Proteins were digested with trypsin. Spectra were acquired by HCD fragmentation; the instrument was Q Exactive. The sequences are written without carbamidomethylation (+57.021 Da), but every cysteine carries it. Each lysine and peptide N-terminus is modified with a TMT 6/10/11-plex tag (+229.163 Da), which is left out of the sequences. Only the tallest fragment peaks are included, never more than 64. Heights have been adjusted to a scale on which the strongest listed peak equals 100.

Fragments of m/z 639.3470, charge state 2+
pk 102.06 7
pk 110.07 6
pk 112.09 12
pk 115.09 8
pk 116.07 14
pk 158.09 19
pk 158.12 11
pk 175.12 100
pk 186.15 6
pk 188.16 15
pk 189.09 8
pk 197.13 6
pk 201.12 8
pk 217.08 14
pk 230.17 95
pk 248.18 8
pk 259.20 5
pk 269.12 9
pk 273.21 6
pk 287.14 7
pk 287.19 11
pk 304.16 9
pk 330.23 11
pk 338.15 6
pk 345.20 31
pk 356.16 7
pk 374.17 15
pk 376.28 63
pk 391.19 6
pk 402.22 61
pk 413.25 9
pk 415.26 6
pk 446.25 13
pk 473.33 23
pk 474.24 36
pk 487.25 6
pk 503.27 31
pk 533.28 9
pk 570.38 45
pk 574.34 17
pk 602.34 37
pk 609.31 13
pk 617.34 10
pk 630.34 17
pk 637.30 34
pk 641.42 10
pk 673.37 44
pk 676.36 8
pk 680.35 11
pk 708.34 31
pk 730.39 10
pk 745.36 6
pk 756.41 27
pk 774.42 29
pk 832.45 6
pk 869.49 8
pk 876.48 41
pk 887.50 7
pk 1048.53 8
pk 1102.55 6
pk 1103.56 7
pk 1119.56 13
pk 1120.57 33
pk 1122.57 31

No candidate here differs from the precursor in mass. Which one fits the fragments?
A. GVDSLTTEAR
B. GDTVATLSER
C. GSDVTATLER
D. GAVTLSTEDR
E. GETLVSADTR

B, which is GDTVATLSER. The b and y ion matches total 3 for A, 12 for B, 4 for C, 3 for D and 5 for E.

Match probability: 0.99
Ions assigned:
- 102.06: Imm-E
- 112.09: Imm-R-NH3
- 158.09: y1-NH3
- 175.12: y1
- 189.09: int DT-CO
- 201.12: int TV
- 217.08: int DT
- 230.17: cleaved tag
- 259.20: a1
- 287.14: y2-NH3
- 287.19: b1
- 304.16: y2
- 374.17: y3-NH3
- 391.19: y3
- 402.22: b2
- 487.25: y4-NH3
- 503.27: b3
- 574.34: a4
- 602.34: b4
- 630.34: p-H2O^2
- 673.37: b5
- 676.36: y6
- 756.41: b6-H2O
- 774.42: b6
- 869.49: b7-H2O
- 876.48: y8
- 887.50: b7